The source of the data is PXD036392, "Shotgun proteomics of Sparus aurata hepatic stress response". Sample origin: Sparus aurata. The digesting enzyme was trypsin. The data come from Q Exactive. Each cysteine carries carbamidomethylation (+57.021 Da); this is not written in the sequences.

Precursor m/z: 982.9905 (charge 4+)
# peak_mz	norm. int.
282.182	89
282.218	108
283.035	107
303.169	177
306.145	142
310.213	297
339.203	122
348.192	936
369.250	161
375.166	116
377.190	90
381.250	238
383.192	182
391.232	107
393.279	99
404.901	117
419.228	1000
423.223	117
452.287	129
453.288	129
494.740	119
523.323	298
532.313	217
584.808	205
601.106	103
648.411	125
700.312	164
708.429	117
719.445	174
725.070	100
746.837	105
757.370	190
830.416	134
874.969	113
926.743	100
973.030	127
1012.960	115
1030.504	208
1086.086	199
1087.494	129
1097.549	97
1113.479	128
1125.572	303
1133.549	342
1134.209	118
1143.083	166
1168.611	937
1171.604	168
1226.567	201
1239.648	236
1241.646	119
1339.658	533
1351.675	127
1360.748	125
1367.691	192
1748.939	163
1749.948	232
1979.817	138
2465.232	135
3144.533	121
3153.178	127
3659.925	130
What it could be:
1. ALYAIPGLDYVSHEDILPYNSTEQAPIQHELFER [weak]
Measured neutral mass: 3927.933 Da
Interpreted peaks:
- 282.18: internal AIP
- 339.20: internal PIQ
- 348.19: b3
- 375.17: internal PYN
- 381.25: internal IPGL
- 383.19: internal PGLD
- 391.23: a4
- 419.23: b4
- 532.31: b5
- 584.81: y9²⁺
- 830.42: y6
- 1143.08: y19²⁺
- 1168.61: y9
- 1239.65: y10